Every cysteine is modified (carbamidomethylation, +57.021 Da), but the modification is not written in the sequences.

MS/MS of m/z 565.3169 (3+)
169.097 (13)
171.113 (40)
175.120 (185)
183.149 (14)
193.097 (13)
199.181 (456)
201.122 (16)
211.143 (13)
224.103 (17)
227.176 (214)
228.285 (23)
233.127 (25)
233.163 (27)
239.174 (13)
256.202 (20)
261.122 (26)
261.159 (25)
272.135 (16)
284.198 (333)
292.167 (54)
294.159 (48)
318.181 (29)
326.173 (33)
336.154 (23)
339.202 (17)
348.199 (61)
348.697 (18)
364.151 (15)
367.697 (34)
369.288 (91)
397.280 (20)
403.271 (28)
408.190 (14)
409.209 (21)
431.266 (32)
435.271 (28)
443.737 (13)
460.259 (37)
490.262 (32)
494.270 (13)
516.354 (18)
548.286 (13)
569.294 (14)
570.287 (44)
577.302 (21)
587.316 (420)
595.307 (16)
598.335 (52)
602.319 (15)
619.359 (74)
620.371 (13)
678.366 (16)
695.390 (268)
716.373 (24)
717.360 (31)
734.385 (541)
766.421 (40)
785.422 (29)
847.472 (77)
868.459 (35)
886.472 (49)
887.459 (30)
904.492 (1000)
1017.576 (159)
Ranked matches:
- KYPAPLDTLPYFIR (almost certain, 99%)
Mods: none; Chemical formula: C83H124N18O20; Share of listed intensity explained: 18%; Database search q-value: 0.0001; Organism: Bombyx mori; Observed mass: 1692.929 Da; Order taken from the database: K1-Y2, P3-A4, P5-D7, F12-I13
Ion assignments: [(175.120, "y1 +R"), (435.271, "y3 +FI"), (598.335, "y4 +Y"), (695.390, "y5 +P"), (348.199, "y5++"), (292.167, "b2 +KY"), (460.259, "b4 +PA"), (785.422, "b7 +PLD"), (886.472, "b8 +T"), (443.737, "b8++"), (678.366, "y5-NH3"), (868.459, "b8-H2O"), (847.472, "p++")]

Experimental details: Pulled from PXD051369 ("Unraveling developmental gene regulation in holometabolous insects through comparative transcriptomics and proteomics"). Species sampled: Bombyx mori. Conditions of this sample: material: whole animal; time: pupa, day 3 post-pupation; stage: pupa. The peptides come from proteins digested with trypsin. Fragmentation was carried out by HCD, with Orbitrap Exploris 480 as the instrument.